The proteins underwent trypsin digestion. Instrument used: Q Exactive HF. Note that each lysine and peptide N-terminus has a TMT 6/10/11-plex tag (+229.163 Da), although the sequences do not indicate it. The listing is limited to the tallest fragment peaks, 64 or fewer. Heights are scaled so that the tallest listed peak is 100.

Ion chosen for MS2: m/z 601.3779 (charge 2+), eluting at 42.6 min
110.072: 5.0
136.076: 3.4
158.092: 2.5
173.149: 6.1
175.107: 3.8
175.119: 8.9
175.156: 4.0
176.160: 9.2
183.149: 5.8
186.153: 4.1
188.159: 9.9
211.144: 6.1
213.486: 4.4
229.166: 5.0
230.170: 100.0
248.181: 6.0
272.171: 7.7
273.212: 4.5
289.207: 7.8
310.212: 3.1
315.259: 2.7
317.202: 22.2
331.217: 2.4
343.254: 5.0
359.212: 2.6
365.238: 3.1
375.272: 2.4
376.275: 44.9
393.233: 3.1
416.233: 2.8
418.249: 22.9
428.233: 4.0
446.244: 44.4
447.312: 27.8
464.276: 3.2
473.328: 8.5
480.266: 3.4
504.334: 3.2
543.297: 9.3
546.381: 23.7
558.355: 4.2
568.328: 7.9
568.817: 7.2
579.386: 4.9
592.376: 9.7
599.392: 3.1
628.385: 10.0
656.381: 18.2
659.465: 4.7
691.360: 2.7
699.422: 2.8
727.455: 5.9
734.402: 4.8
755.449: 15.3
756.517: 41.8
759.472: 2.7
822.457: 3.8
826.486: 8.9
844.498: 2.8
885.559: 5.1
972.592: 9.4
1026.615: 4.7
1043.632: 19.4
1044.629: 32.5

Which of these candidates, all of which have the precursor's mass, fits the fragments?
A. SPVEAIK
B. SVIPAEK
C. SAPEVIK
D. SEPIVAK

The answer is D. Ion types: b and y; matched: 4 for A, 4 for B, 4 for C and 12 for D.

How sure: confident
Ion assignments: 376.275 is y1, 447.312 is y2, 546.381 is y3, 659.465 is y4, 756.517 is y5, 885.559 is y6, 317.202 is b1, 446.244 is b2, 543.297 is b3, 656.381 is b4, 755.449 is b5, 826.486 is b6, 428.233 is b2-H2O, 289.207 is a1, 418.249 is a2, 628.385 is a4, 727.455 is a5, 592.376 is precursor-H2O^2+, 183.149 is internal PI-CO, 211.144 is internal PI, 310.212 is internal PIV, 230.170 is whole tag